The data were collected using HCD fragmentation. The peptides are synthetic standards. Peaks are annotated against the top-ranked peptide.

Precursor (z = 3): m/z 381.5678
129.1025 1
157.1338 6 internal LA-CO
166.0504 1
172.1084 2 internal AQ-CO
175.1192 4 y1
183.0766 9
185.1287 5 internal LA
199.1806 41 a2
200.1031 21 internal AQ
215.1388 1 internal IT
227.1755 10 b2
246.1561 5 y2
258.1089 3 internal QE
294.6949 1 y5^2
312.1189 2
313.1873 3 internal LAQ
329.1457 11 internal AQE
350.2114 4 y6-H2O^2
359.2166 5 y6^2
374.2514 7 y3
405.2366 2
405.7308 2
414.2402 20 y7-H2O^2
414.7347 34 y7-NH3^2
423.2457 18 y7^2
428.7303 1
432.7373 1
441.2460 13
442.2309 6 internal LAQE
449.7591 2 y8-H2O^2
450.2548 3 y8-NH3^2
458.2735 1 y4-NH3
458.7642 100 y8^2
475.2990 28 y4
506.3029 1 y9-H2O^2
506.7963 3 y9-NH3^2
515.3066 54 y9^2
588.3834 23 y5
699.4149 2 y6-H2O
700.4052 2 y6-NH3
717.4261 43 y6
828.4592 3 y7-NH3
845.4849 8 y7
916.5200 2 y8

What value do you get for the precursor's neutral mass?
Evaluating 3 × (m/z − 1.00728) gives 1141.682 Da.

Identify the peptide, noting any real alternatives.
ILAQEITKAR
How sure: 99%

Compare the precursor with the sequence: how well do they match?
Against the calculated m/z of 381.5679, the error is -0.3 ppm.

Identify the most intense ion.
Peak m/z 458.7642 -> y8^2: the last 8 residues (AQEITKAR), charge 2+.

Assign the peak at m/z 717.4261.
At m/z 717.4261 the ion is y6, which denotes the last 6 residues (EITKAR), charge 1+.